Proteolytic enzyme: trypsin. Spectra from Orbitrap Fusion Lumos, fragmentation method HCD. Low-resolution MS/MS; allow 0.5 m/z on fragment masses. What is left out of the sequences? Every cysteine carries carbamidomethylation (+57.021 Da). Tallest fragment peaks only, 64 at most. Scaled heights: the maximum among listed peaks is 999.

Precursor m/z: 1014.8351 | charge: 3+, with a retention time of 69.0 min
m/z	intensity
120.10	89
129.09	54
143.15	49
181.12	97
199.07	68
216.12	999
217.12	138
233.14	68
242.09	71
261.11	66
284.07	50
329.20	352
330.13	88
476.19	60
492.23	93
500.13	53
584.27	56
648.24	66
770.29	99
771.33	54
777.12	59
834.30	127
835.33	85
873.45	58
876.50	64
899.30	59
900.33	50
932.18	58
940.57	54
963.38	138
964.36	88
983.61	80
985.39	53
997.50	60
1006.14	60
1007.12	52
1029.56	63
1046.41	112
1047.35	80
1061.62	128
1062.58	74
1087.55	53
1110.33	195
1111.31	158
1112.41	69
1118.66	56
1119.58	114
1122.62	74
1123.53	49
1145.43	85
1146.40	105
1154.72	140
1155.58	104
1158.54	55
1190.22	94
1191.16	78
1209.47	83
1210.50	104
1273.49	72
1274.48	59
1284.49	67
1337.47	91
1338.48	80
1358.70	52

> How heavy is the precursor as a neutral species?
3041.483 Da. Working: subtract the proton mass 1.00728 from the m/z, then multiply by 3.

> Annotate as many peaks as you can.
492.23: y4, 648.24: y5 +R, 777.12: y6 +E, 834.30: y7 +G, 963.38: y8 +E, 1110.33: y9 +F, 1209.47: y10 +V, 1337.47: y11 +Q, 876.50: y15(2+), 940.57: y16(2+) +Q, 1061.62: y18(2+) +NQ, 1154.72: y20(2+) +AD, 770.29: y20(3+), 1190.22: y21(2+) +A, 216.12: b2 +SQ, 329.20: b3 +I, 476.19: b4 +F, 129.09: y1-H2O, 199.07: b2-NH3, 1146.40: b11-NH3, 1273.49: b12-H2O, 1145.43: b11-H2O or y20-H2O(2+), 120.10: immonium F, 835.33: y7 13C, 964.36: y8 13C, 1111.31: y9 13C, 1338.48: y11 13C

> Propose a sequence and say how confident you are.
SQIFSTAADNQQTVTIQVFEGERPM(ox)TK
P(correct): 99%

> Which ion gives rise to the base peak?
Assignment for m/z 216.12: b2, i.e. the first 2 residues (SQ), charge 1+.